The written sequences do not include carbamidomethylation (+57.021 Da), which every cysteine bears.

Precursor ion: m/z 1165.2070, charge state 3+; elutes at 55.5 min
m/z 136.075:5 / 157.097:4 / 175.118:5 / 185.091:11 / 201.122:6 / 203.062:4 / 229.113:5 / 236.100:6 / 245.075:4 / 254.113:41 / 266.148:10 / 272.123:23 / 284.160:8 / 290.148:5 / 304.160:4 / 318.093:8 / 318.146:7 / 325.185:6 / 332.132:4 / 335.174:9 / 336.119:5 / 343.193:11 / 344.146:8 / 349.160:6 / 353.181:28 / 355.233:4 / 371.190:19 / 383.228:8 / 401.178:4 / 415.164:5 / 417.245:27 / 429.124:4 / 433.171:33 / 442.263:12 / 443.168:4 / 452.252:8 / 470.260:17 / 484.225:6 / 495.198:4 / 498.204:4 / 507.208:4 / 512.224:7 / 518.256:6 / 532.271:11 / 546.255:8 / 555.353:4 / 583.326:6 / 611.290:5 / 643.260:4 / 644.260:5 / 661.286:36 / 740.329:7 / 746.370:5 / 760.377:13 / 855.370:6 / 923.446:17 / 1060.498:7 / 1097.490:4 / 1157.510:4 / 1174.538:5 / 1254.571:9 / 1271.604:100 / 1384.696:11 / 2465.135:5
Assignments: [(1271.604, "y10+"), (254.113, "b3-H2O+"), (433.171, "internal-PGYD"), (353.181, "b4-H2O+"), (417.245, "y3+"), (272.123, "b3+"), (371.190, "b4+"), (470.260, "b5+"), (923.446, "y7+"), (760.377, "y6+"), (442.263, "a5+"), (1384.696, "y11+"), (185.091, "b2+"), (532.271, "y4+"), (266.148, "internal-PSV-H2O"), (1254.571, "y10-NH3+"), (546.255, "internal-PGYDL"), (284.160, "internal-PSV"), (452.252, "b5-H2O+"), (344.146, "internal-DLD"), (383.228, "internal-PSVV"), (318.093, "internal-SDD"), (1060.498, "y8+"), (512.224, "internal-PNHY"), (318.146, "internal-PGY"), (740.329, "internal-PNHYVE"), (201.122, "internal-IS"), (325.185, "internal-IPN"), (349.160, "internal-PNH"), (2465.135, "y20+"), (136.075, "immonium Y"), (175.118, "y1+"), (1174.538, "y9+"), (336.119, "internal-GYD"), (611.290, "internal-PNHYV"), (157.097, "a2+"), (304.160, "y2+"), (1157.510, "y9-NH3+"), (245.075, "internal-DE"), (507.208, "internal-YDLD")]
Sequences that fit: {"SPSVVISDDEPGYDLDLFCIPNHYVEDLER": 0.99}
Elemental formula: C154H229N37O54S
Error: -1.1 ppm
Explained intensity: 78%
Cleavages seen: 15 of 29
From protein: Hypoxanthine phosphoribosyltransferase (HPRT, A7X8X3)
Location: 5-34
Protein's organism: Oryctolagus cuniculus
Stretches of unproven order: S1-P2, I6-E10, P11-C19, V25-E26

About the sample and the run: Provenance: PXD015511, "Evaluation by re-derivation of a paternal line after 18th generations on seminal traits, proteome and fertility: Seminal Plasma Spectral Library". The sample analysed here came from Oryctolagus cuniculus. Conditions of this sample: strain: paternal line R; material: seminal plasma; extract: 1D SDS-PAGE gel slices, in-gel trypsin digest. Enzyme used for proteolysis: trypsin. Which instrument? TripleTOF 5600.